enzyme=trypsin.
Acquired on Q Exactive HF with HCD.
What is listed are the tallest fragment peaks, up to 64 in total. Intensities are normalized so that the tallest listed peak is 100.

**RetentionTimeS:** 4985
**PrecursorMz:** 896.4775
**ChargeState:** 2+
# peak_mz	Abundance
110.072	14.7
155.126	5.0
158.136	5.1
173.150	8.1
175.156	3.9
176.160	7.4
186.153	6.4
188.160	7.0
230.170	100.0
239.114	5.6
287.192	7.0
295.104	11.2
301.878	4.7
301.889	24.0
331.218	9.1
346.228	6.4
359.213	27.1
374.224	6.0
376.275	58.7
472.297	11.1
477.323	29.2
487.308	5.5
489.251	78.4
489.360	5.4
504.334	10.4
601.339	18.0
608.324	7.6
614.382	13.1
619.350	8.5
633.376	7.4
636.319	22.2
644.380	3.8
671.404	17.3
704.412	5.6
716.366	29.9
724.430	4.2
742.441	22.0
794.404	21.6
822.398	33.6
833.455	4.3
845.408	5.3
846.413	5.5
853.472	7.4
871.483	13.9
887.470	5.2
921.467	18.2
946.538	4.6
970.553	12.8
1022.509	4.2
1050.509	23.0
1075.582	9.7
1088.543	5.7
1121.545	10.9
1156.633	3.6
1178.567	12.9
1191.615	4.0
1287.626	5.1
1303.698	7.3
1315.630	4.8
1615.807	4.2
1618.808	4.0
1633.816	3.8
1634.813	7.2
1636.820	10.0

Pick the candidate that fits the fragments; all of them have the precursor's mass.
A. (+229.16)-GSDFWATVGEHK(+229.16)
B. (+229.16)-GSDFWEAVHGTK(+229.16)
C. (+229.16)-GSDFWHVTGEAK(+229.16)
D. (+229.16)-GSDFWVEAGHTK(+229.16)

D - (+229.16)-GSDFWVEAGHTK(+229.16). Matched b and y fragment ions: 9 for A, 13 for B, 10 for C and 19 for D.

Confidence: firm, 99%
Fragment assignments: tag ion = 230.17; b3 = 489.25; y1 = 376.28; b5 = 822.40; y2 = 477.32; b7 = 1050.51; b4 = 636.32; y5 = 742.44; a5 = 794.40; b6 = 921.47; y4 = 671.40; imm(H) = 110.07; y6 = 871.48; y3 = 614.38; b9 = 1178.57; y7 = 970.55; b8 = 1121.55; a4 = 608.32; y6-H2O = 853.47; y9 = 1303.70; b1 = 287.19; a2 = 346.23; b2 = 374.22; internal HT = 239.11; prec-H2O 2+ = 887.47; a10 = 1287.63; b10 = 1315.63; y5-H2O = 724.43; a7 = 1022.51; y8 = 1156.63